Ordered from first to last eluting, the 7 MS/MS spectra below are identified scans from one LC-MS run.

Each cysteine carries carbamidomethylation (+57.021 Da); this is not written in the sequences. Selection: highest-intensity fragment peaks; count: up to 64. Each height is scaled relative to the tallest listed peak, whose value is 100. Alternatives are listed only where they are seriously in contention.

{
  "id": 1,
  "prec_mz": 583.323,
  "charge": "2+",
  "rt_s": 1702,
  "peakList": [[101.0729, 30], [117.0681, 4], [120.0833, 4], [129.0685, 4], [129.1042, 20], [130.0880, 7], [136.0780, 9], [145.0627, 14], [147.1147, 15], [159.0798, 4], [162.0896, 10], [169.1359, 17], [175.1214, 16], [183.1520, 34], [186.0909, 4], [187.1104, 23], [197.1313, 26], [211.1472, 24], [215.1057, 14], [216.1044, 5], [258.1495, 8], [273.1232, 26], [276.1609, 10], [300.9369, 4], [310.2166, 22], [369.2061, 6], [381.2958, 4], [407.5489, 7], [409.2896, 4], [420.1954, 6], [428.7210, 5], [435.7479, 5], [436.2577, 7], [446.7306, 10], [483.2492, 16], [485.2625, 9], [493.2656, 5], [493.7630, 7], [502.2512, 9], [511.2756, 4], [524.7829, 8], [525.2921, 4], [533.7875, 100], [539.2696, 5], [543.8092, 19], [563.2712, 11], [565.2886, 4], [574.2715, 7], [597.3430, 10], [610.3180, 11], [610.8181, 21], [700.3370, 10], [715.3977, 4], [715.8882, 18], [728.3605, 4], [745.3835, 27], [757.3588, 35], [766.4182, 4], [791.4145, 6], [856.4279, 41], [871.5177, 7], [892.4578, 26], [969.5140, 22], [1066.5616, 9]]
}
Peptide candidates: {"VPIVGHGTEEK": "99%"}
What each peak is:
- 129.1042: y1-H2O
- 130.0880: y1-NH3
- 147.1147: y1
- 169.1359: a2
- 197.1313: b2
- 258.1495: y2-H2O
- 276.1609: y2
- 310.2166: b3
- 409.2896: b4
- 428.7210: y8 2+
- 485.2625: y9 2+
- 524.7829: y10-H2O 2+
- 533.7875: y10 2+
- 563.2712: y5
- 700.3370: y6
- 757.3588: y7
- 856.4279: y8
- 969.5140: y9
- 1066.5616: y10

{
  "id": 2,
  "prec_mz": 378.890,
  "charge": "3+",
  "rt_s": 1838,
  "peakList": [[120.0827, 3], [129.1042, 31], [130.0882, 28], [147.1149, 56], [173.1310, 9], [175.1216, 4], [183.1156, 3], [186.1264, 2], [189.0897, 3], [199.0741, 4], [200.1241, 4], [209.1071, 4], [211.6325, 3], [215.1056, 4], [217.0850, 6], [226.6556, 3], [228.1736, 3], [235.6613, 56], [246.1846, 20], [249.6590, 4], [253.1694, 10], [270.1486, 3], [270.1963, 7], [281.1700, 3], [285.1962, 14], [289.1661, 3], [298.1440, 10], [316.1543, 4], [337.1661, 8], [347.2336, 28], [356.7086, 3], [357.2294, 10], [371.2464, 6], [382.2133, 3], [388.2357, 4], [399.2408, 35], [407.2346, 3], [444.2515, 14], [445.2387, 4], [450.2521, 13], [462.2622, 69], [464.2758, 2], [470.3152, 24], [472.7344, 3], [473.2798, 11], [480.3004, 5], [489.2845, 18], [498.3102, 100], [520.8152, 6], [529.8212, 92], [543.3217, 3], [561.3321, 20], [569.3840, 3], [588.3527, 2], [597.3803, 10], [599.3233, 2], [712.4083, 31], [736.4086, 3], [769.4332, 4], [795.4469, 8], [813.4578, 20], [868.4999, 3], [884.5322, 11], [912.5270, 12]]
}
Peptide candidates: {"AHQIPVTVNR": "90%"}
What each peak is:
- 175.1216: y1
- 209.1071: b2
- 289.1661: y2
- 337.1661: b3
- 388.2357: y3
- 450.2521: b4
- 489.2845: y4
- 588.3527: y5

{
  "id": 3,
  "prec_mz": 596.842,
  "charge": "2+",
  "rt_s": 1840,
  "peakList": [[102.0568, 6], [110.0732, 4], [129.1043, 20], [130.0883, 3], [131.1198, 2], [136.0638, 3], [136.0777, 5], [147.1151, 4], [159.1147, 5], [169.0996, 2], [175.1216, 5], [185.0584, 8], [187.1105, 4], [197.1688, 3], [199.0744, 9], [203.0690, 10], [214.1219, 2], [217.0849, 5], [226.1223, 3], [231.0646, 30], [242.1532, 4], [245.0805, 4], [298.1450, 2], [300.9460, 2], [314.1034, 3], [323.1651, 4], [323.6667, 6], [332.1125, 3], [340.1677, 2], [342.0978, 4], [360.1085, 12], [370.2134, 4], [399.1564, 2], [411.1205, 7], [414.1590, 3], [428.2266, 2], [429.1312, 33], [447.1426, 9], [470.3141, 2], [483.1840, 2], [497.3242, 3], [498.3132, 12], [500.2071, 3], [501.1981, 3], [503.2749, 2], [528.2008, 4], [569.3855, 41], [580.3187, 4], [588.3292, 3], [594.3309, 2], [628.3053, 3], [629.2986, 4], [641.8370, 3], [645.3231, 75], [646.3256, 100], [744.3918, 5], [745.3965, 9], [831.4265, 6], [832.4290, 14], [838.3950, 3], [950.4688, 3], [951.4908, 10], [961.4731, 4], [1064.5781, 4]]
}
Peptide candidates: {"KILEDKFGDK": "90%"}
What each peak is:
- 102.0568: imm(E)
- 129.1043: y1-H2O
- 130.0883: y1-NH3
- 147.1151: y1
- 588.3292: precursor-NH3 2+
- 594.3309: y5
- 838.3950: y7
- 951.4908: y8
- 1064.5781: y9
Probably mixed in: DDESVPQNMR, 2+, precursor 595.77. Ions: y1 175.1216, b2 231.0646, b3 360.1085, b4 447.1426, y5 645.3231, y6 744.3918, y7 831.4265

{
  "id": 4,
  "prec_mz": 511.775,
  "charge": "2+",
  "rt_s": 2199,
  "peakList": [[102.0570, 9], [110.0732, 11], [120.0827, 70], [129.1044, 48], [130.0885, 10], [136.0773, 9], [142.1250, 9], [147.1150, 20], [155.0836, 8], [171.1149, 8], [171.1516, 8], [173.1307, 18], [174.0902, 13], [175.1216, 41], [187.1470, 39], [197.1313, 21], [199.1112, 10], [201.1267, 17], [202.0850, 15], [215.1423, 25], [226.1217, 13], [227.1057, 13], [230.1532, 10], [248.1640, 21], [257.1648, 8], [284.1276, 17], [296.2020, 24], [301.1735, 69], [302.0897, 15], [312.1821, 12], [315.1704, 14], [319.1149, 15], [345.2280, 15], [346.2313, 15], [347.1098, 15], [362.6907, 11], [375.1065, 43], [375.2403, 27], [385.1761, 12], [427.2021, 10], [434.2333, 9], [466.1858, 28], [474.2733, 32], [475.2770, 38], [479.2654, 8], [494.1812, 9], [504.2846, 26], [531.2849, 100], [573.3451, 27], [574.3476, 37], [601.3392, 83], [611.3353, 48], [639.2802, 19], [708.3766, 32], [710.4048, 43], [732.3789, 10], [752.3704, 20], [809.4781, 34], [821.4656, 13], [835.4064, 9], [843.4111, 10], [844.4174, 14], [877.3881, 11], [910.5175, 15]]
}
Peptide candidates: {"NSLGTAFNAK": "90%"}
What each peak is:
- 120.0827: imm(F)
- 129.1044: y1-H2O
- 130.0885: y1-NH3
- 147.1150: y1
- 174.0902: a2
- 201.1267: y2-NH3
- 202.0850: b2
- 315.1704: b3
- 479.2654: y4
- 708.3766: y7
- 821.4656: y8
Probably mixed in: ITVVGIEHR, 2+, precursor 512.31. Ions: y1 175.1216, b2 215.1423, y2 312.1821, y5 611.3353, y6 710.4048, y7 809.4781, y8 910.5175

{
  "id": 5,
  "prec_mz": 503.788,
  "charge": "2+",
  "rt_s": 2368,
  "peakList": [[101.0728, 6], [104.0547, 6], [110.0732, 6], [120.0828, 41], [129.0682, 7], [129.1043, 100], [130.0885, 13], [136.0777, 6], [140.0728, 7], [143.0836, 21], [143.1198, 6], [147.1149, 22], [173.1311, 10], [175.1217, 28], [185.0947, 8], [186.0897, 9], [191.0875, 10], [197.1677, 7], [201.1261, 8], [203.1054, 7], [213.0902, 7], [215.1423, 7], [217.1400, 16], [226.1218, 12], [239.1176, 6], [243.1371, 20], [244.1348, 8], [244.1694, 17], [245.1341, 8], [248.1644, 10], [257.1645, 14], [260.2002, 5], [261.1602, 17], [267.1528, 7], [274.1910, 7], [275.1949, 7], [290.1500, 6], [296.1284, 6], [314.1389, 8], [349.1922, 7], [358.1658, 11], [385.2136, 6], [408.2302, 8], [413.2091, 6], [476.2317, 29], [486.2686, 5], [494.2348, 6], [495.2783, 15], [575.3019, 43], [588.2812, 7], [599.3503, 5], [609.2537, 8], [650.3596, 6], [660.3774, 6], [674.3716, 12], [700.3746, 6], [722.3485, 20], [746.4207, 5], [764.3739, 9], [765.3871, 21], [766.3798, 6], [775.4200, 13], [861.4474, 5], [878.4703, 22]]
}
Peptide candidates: {"KLDELFNK": "99%"}
What each peak is:
- 120.0828: imm(F)
- 129.1043: y1-H2O
- 130.0885: y1-NH3
- 147.1149: y1
- 244.1348: y2-NH3
- 261.1602: y2
- 358.1658: int(LDE)
- 408.2302: y3
- 486.2686: b4
- 495.2783: precursor-NH3 2+
- 599.3503: b5
- 650.3596: y5
- 746.4207: b6
- 765.3871: y6
- 861.4474: y7-NH3
- 878.4703: y7
Probably mixed in: ETTVVWDR, 2+, precursor 503.26. Ions: y1 175.1217, y2 290.1500, y3 476.2317, y4 575.3019, y5 674.3716, y6 775.4200

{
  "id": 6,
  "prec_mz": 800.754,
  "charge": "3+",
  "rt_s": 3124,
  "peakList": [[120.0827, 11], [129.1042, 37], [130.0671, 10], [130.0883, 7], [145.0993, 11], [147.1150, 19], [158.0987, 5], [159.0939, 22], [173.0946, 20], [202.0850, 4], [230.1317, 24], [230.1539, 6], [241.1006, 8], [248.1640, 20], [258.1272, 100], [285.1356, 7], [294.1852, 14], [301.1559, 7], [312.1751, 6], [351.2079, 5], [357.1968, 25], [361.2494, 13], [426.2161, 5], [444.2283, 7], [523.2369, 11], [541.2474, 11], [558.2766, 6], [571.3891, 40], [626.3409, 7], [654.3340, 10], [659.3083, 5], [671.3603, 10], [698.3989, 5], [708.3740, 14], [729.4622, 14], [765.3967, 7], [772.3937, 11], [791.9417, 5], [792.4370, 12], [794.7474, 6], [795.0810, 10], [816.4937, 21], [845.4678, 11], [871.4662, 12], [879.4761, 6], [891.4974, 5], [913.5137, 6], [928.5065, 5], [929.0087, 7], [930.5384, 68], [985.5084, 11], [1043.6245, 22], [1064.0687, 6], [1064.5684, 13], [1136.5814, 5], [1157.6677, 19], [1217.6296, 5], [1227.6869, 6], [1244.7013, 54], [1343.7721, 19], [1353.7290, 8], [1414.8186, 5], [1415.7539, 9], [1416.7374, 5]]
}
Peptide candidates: {"KTEEGNLVNPTDEKFSGFIFK": "99%"}
What each peak is:
- 120.0827: imm(F)
- 129.1042: y1-H2O
- 130.0883: y1-NH3
- 147.1150: y1
- 230.1539: b2
- 294.1852: y2
- 659.3083: b6
- 698.3989: y6
- 708.3740: y12 2+
- 765.3967: y13 2+
- 772.3937: b7
- 794.7474: precursor-H2O 3+
- 795.0810: precursor-NH3 3+
- 845.4678: y7
- 871.4662: b8
- 985.5084: b9
- 1136.5814: y20 2+
- 1217.6296: y10
Probably mixed in: WAVSNINSGTPLLTK, 2+, precursor 800.95. Ions: y2 248.1640, b2 258.1272, b3 357.1968, y3 361.2494, b4 444.2283, b5 558.2766, y5 571.3891, b6 671.3603, y7 729.4622, y8 816.4937, y9 930.5384, y10 1043.6245, y11 1157.6677, y12 1244.7013, y13 1343.7721, b13 1353.7290, y14 1414.8186

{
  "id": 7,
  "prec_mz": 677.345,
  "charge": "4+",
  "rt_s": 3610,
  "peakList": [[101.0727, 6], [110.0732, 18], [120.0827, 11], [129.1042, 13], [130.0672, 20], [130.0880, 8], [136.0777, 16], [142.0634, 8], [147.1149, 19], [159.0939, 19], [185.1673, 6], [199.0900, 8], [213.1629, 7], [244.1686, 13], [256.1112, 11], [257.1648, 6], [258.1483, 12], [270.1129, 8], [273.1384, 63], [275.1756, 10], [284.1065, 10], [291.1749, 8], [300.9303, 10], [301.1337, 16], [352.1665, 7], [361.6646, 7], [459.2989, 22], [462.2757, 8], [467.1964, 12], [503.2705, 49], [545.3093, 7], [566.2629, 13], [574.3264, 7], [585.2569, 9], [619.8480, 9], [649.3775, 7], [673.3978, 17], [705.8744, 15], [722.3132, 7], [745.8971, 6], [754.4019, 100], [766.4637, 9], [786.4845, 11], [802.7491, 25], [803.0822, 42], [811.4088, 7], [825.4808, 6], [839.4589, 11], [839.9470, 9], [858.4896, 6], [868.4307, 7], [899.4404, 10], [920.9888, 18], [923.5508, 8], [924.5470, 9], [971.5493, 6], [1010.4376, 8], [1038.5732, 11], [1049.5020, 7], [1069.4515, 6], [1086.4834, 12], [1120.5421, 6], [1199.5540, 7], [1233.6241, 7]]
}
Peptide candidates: {"NWDVDHVYGLPGDSIDHIVDALQK": "99%"}
What each peak is:
- 101.0727: imm(Q)
- 110.0732: imm(H)
- 129.1042: y1-H2O
- 130.0880: y1-NH3
- 136.0777: imm(Y)
- 147.1149: y1
- 159.0939: imm(W)
- 185.1673: int(IV-CO)
- 213.1629: int(IV)
- 257.1648: y2-H2O
- 258.1483: y2-NH3
- 270.1129: int(PGD)
- 273.1384: a2
- 275.1756: y2
- 284.1065: b2-NH3
- 301.1337: b2
- 352.1665: int(VDH)
- 459.2989: y4
- 462.2757: y8 2+
- 467.1964: int(DVDH)
- 503.2705: y14 3+
- 574.3264: y5
- 585.2569: int(PGDSID)
- 619.8480: y11 2+
- 673.3978: y6
- 705.8744: y13 2+
- 754.4019: y14 2+
- 786.4845: y7
- 802.7491: y22 3+
- 803.0822: y22 3+ iso1
- 839.4589: y16 2+
- 920.9888: y17 2+
- 923.5508: y8
- 924.5470: y8 iso1
- 1038.5732: y9
- 1069.4515: b9-NH3
- 1086.4834: b9

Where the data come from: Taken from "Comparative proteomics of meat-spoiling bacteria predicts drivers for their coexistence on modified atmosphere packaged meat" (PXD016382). Experimental condition: material: bacterial cells; medium: meat simulation medium; time: exponential growth phase. enzyme=trypsin. Instrument and fragmentation method: Q Exactive HF-X, HCD.